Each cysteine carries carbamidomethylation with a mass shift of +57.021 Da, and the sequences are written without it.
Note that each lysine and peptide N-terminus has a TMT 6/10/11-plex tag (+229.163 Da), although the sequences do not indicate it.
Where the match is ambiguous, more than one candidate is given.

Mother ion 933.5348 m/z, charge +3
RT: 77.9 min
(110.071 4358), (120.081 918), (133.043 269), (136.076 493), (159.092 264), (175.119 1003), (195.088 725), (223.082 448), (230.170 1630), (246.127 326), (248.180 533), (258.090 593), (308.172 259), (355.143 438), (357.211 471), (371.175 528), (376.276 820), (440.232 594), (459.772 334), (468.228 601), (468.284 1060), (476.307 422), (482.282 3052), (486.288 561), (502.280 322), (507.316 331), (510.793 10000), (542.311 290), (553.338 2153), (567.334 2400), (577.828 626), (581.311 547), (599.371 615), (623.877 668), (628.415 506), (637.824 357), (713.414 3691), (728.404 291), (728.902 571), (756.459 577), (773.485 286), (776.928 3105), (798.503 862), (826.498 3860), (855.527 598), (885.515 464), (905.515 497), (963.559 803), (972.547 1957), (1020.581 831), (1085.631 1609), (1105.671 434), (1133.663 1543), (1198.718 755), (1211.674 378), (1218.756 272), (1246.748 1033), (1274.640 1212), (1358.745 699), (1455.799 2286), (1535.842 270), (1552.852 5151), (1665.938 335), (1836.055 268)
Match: QQLNIHGLLPPCIISQELQVLR (99%)
Mods: only the fixed ones; Elemental formula: C122[13C]4H213N34[15N]O34S; Backbone bonds with an ion: 16 of 21; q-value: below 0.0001; Residues the ladder does not order: Q1-Q2, Q16-E17, L18-L21
Fragment ions:
110.071 → H immonium
133.043 → C(cam) immonium
175.119 → y1
195.088 → int HG
230.170 → whole tag
258.090 → int PC
308.172 → int IHG
355.143 → int PPC
371.175 → int PCI
468.228 → int LPPC
482.282 → b6^2+
486.288 → b2
502.280 → b7-NH3^2+
510.793 → b7^2+
567.334 → b8^2+
581.311 → int PPCII
599.371 → b3
623.877 → b9^2+
628.415 → y5
713.414 → b4
728.404 → y12^2+
776.928 → y13^2+
798.503 → a5
826.498 → b5
885.515 → y7
905.515 → b14-NH3^2+
963.559 → b6
972.547 → y8
1020.581 → b7
1085.631 → y9
1105.671 → a8
1133.663 → b8
1198.718 → y10
1218.756 → a9
1246.748 → b9
1358.745 → y11
1455.799 → y12
1552.852 → y13
1665.938 → y14
1836.055 → y16

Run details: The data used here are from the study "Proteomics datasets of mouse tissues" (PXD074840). The sample comes from Mus musculus. The protease here was trypsin. Spectra from Orbitrap Exploris 240, fragmentation method HCD.